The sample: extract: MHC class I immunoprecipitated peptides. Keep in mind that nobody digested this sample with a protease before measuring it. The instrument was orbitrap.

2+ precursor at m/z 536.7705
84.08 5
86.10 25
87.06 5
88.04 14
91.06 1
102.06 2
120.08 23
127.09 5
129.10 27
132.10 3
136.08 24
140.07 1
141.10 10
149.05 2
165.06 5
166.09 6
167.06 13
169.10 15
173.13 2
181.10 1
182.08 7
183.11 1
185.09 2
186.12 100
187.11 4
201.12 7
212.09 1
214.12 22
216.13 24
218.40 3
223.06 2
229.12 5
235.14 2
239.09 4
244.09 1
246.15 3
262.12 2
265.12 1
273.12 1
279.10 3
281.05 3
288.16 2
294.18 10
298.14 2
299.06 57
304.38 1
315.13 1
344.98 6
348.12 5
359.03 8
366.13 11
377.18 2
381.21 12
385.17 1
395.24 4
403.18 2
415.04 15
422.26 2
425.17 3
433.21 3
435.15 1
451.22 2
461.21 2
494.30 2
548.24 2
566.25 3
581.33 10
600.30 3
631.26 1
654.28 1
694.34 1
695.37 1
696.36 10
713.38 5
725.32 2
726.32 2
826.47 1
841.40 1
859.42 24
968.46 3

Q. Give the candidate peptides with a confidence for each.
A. NVYDSISKF (firm, 99%)

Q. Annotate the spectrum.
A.
84.08  Imm-K-NH3
86.10  Imm-L/I
87.06  a1+
88.04  Imm-D
120.08  Imm-F
136.08  Imm-Y
166.09  y1+
173.13  int SI-CO
183.11  int SI-H2O
186.12  a2+
201.12  int SI
214.12  b2+
216.13  int SK
279.10  int YD
288.16  int SIS
294.18  y2+
348.12  int YDS-H2O
366.13  int YDS
377.18  b3+
381.21  y3+
403.18  int DSIS
494.30  y4+
581.33  y5+
696.36  y6+
841.40  y7-H2O+
859.42  y7+

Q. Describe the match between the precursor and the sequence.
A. Expected m/z 536.7691; deviation +2.6 ppm.

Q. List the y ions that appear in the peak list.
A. y1, y2, y3, y4, y5, y6 and y7.

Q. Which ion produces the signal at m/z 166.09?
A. The signal at m/z 166.09 corresponds to y1+, namely the last residue (F), charge 1+.